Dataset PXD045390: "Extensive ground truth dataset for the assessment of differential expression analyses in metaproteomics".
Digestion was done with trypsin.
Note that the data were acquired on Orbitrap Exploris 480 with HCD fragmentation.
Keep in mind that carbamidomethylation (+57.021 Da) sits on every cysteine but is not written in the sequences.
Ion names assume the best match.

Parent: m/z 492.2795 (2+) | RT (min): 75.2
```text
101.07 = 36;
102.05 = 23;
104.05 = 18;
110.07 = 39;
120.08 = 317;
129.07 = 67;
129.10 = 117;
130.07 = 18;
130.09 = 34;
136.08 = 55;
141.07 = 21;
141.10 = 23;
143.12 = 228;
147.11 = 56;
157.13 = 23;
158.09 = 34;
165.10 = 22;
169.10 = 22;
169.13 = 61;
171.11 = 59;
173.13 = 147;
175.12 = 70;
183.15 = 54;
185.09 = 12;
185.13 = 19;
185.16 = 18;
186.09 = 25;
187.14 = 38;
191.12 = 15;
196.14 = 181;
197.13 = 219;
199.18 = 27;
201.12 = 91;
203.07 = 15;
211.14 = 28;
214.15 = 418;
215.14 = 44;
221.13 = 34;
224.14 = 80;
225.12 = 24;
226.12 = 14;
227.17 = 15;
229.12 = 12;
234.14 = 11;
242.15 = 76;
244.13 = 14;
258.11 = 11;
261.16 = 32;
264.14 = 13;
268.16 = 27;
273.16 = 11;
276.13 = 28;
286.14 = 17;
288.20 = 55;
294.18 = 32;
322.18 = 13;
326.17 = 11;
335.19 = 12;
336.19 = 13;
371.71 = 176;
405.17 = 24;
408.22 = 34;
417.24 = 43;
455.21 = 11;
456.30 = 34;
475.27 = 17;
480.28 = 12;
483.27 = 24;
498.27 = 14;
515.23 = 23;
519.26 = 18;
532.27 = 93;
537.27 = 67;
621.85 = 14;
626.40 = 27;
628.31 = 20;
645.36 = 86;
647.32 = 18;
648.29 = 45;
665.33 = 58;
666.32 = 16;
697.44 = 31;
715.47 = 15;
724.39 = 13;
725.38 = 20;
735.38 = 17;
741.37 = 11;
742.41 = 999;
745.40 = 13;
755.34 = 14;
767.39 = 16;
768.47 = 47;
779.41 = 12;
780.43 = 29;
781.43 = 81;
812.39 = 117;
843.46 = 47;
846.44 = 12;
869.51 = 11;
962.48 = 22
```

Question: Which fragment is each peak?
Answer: 742.41 [y6+], 214.15 [a2+], 371.71 [y6++], 532.27 [y4+], 645.36 [y5+], 224.14 [b2-H2O+], 242.15 [b2+], 175.12 [y1+], 288.20 [y2+], 417.24 [y3+], 101.07 [a1+], 158.09 [y1-NH3+], 483.27 [prec-H2O++], 225.12 [b2-NH3+], 102.05 [imm. E], 725.38 [y6-NH3+], 322.18 [b3-NH3+], 326.17 [PLD internal]

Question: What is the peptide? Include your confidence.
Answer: QIPLDELR
ID confidence: 0.99